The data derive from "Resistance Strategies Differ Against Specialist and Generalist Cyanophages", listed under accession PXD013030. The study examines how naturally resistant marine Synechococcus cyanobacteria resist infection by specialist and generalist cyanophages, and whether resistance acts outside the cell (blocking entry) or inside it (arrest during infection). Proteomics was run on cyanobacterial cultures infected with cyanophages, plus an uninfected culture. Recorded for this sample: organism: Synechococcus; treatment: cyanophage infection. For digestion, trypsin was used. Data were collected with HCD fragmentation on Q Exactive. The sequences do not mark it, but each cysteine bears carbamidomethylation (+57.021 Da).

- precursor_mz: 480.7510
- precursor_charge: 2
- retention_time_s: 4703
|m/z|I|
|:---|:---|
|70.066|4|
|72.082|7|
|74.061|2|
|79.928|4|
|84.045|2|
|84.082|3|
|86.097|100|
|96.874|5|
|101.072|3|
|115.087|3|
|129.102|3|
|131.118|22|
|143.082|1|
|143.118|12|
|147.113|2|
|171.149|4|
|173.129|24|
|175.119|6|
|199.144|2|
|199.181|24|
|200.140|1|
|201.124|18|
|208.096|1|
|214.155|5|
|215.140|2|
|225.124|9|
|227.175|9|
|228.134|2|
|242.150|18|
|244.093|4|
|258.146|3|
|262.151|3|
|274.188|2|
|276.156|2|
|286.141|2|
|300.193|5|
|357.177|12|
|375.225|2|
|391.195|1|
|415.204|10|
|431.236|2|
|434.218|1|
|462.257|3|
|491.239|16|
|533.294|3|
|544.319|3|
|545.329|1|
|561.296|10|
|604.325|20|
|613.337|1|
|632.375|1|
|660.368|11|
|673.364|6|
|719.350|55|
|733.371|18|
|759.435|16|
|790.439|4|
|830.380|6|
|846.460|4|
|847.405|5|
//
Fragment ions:
86.10 → imm L/I
719.35 → y6
604.33 → y5
242.15 → b2
491.24 → y4
357.18 → b3
415.20 → y7-H2O^2
225.12 → b2-NH3
72.08 → imm V
830.38 → y7-NH3
175.12 → y1
847.41 → y7
214.16 → a2
244.09 → int. QD
101.07 → imm Q
286.14 → int. DIG
274.19 → y2
84.05 → imm Q-NH3
434.22 → y3
Peptide call: LQDIGCVR [firm]
Elemental formula: C39H69N13O13S | Theoretical neutral mass: 959.4859 Da | Share of listed intensity explained: 53% | Cleavages seen: 7 of 7 | Order not shown by the fragments: none
Another precursor seems to contribute: LLEAASVEK, 2+, precursor 480.27. Ions: y1 147.11, b2 227.18, y2 276.16, y3 375.23, y4 462.26, y5 533.29, y7 733.37, y8 846.46